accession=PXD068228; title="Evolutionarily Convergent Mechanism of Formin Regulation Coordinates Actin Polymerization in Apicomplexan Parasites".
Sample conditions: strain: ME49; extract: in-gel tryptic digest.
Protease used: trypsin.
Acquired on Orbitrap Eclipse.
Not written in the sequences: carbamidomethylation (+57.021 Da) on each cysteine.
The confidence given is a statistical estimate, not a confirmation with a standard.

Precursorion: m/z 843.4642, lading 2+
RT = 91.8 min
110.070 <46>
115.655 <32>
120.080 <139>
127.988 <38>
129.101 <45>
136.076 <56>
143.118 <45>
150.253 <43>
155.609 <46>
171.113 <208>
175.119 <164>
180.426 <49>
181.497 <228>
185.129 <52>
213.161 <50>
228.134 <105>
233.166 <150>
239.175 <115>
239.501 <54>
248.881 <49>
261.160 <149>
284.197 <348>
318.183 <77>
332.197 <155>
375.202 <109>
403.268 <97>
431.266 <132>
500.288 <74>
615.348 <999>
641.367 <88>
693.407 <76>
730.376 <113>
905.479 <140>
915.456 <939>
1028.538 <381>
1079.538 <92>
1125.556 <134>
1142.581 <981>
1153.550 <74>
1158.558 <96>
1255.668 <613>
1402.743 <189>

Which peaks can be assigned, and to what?
175.12: y1 | 615.35: y5 | 730.38: y6 | 915.46: y8 | 1028.54: y9 | 1142.58: y10 | 1255.67: y11 | 1402.74: y12 | 171.11: b2 | 284.20: b3 | 431.27: b4 | 500.29: y4-H2O | 1125.56: y10-NH3 | 641.37: b6-NH3 | 143.12: a2 | 403.27: a4 | 185.13: internal AL | 228.13: internal LN | 233.17: internal LF-CO | 261.16: internal LF | 332.20: internal ALF | 375.20: internal FLN | 120.08: immonium F

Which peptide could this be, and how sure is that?
* VALFLNLANDPTIER - 99%

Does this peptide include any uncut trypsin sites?
None were missed.